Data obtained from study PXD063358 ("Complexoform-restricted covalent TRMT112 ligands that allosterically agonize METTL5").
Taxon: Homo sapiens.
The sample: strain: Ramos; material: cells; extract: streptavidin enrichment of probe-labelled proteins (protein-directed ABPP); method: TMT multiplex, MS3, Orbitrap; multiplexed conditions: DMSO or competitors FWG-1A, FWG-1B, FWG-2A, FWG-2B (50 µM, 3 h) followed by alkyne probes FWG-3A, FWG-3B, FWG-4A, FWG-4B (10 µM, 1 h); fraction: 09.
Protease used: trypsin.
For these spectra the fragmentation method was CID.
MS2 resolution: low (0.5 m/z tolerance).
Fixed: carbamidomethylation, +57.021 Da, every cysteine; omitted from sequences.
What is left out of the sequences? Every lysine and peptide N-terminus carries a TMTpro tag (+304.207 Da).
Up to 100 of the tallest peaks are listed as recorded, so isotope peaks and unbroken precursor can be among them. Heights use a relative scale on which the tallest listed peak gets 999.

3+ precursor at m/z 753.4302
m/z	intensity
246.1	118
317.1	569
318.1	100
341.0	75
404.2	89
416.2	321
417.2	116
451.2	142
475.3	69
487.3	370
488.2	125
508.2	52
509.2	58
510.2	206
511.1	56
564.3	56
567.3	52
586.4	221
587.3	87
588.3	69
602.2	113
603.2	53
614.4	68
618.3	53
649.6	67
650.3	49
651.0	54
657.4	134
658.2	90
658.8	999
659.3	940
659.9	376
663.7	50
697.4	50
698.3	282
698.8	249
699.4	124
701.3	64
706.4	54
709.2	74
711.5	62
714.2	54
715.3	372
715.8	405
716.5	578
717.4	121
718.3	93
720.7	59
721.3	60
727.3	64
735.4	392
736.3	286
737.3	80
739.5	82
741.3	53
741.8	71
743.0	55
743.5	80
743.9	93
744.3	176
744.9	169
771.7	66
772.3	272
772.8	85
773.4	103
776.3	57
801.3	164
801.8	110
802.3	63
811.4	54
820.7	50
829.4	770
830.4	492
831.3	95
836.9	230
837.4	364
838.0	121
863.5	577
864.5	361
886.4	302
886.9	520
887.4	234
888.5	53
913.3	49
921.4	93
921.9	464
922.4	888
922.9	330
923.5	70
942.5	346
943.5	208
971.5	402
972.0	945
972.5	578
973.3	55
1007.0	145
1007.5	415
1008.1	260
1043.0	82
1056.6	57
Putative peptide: VALQFPDQLLGDAVAVAAR (confidence 99%)
Modifications: only the fixed ones; Calculated mass: 2257.2755 Da; Mass error: -3.0 ppm; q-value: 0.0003; Source protein: 2-(3-amino-3-carboxypropyl)histidine synthase subunit 2 (DPH2, Q9BQC3); Protein positions: 50-68
Matched peaks: y(2) (246.1); y(3) (317.1); b(1) (404.2); y(4) (416.2); y(4) M+1 (417.2); b(2) (475.3); y(5) (487.3); y(5) M+1 (488.2); y(6) (586.4); y(6) M+1 (587.3); y(7) (657.4); b(9)++ (658.8); y(14)++ (698.3); b(10)++ (715.8); b(4) (716.5); b(4) M+1 (717.4); b(11)++ (743.9); y(8) or y(15)++ (772.3); b(12)++ (801.3); y(9)-H2O (811.4); y(9) (829.4); y(9) M+1 (830.4); b(13)++ (837.4); b(5) (863.5); b(5) M+1 (864.5); b(14)++ (886.9); b(15)++ (922.4); y(10) (942.5); b(16)++ (972.0); b(17)++ (1007.5)